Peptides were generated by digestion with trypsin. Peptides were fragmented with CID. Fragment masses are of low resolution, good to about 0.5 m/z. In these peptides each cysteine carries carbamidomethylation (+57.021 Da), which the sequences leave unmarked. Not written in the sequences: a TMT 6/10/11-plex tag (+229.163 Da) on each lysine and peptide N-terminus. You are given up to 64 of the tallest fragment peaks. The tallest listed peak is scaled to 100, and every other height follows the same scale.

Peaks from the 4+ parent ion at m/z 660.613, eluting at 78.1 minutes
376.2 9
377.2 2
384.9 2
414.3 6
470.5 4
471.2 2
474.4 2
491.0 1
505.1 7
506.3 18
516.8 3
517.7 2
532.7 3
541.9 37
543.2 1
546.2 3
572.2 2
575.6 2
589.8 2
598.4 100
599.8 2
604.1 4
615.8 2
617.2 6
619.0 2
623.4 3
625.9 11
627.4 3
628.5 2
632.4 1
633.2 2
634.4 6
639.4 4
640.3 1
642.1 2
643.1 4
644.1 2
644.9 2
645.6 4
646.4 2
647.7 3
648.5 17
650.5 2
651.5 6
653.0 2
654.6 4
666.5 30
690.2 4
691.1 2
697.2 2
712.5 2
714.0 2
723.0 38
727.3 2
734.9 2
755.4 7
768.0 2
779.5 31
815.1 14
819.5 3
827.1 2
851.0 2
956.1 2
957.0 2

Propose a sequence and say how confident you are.
AIPGEAGDAAILPSLSQEGQEK
Match confidence: 0.99

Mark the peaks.
* 376.2 = y1
* 377.2 = y1 13C
* 414.3 = b2
* 505.1 = y2
* 506.3 = b9^2
* 541.9 = b10^2
* 598.4 = b11^2
* 633.2 = y3
* 666.5 = y10^2
* 690.2 = y4
* 691.1 = y4 13C
* 723.0 = y11^2
* 779.5 = y12^2
* 815.1 = y13^2
* 819.5 = y5